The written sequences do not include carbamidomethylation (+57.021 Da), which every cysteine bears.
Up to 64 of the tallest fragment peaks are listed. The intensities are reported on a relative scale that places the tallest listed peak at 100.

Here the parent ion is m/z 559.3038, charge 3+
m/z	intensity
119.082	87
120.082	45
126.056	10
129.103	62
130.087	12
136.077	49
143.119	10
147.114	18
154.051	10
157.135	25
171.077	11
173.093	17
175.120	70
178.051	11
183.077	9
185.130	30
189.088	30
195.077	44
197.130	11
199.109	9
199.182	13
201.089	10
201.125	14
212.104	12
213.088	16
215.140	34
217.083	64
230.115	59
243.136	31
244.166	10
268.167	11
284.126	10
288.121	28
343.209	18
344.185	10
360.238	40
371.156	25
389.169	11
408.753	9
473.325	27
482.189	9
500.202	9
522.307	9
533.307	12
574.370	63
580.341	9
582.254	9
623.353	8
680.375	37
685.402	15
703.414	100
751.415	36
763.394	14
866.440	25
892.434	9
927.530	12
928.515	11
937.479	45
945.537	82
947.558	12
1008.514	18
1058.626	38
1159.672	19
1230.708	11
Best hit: TQSEATLEIETLGKR
Certainty: high
Chemical formula: C70H122N20O27 | Error: +6.4 ppm | Bond coverage: 12 of 14 | Precursor neutral mass: 1674.890 Da
Assigned peaks:
173.093,int AT
175.120,y1
183.077,int EA-18
189.088,int SE-28
197.130,int TL-18
201.089,int EA
212.104,b2-18
213.088,b2-17
215.140,int TL
217.083,int SE
230.115,b2
243.136,int LE
288.121,int SEA
343.209,y3-17
344.185,int TLE
360.238,y3
389.169,int SEAT
408.753,y7^2
473.325,y4
500.202,b5-17
574.370,y5
580.341,y10^2
680.375,y12^2
685.402,y6-18
703.414,y6
927.530,y8-18
928.515,y8-17
945.537,y8
1058.626,y9
1159.672,y10
1230.708,y11

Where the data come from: Taxonomy: Mus musculus. The study characterises proteins bound to LINE-1 ORF1p in testes of piRNA-deficient Maelstrom null mice, where ORF1p forms cytoplasmic aggregates in spermatocytes. Anti-ORF1p co-immunoprecipitations were compared with beads-only and IgG isotype controls in two independent experiments. The design also includes higher-stringency washes (300 mM KCl) and RNase treatment of extracts before immunoprecipitation. Experimental condition: strain: C57BL/6; material: testis extract; genotype: Mael knockout; time: 3 months of age; treatment: anti-ORF1p immunoprecipitation; rnase treatment: none. The peptides come from proteins digested with trypsin. Instrument: Q Exactive; fragmentation: HCD.